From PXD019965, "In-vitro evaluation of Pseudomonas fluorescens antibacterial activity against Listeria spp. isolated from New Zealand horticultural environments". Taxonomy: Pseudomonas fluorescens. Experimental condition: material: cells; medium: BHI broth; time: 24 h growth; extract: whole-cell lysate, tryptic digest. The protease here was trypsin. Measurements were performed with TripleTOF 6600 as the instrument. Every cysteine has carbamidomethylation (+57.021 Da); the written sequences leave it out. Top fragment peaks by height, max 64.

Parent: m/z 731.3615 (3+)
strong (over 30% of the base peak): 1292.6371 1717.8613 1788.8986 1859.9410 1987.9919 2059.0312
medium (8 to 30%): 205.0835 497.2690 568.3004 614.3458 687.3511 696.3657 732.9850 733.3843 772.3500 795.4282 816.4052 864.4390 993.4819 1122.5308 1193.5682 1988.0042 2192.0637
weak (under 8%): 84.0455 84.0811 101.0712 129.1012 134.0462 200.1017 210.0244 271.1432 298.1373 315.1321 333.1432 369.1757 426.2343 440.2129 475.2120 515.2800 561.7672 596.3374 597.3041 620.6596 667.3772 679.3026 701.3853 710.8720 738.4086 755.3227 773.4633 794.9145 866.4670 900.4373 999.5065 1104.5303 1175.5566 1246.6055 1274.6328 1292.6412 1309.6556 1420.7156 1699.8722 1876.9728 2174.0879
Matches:
  VTDKAVSYEEAVKPAEAAQAD | 0.99
Mods: none
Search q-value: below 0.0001
Protein: Trigger factor (tig, C3JYK1)
Residues: 416-436
Species: Pseudomonas fluorescens
Measured neutral mass: 2191.063 Da
Stretches of unproven order: V1-A5, P14-A15
Matched peaks: b17 (1788.8986) | b19 (1987.9919) | b18 (1859.9410) | b20 (2059.0312) | b12 (1292.6371) | b16 (1717.8613) | y2 (205.0835) | b6 (614.3458) | prec (2192.0637) | b11 (1193.5682) | b5-H2O (497.2690) | y8 (772.3500) | b8 (864.4390) | b10 (1122.5308) | b9 (993.4819) | y9 (900.4373) | b5 (515.2800) | y3 (333.1432) | y1 (134.0462) | imm(E-H2O) (84.0455) | internal-AQ (200.1017) | imm(Q) (101.0712) | b7 (701.3853) | b11-H2O (1175.5566) | internal-PAEA (369.1757) | b12-H2O (1274.6328) | b13++ (710.8720) | b6-H2O (596.3374) | y5 (475.2120) | b10++ (561.7672) | b13 (1420.7156) | b10-H2O (1104.5303) | y3-H2O (315.1321) | b16-H2O (1699.8722) | b4-H2O (426.2343) | b15++ (794.9145) | y10 (999.5065) | b3-H2O (298.1373) | internal-PAEAA (440.2129) | imm(K-NH3) (84.0811) | y8-NH3 (755.3227)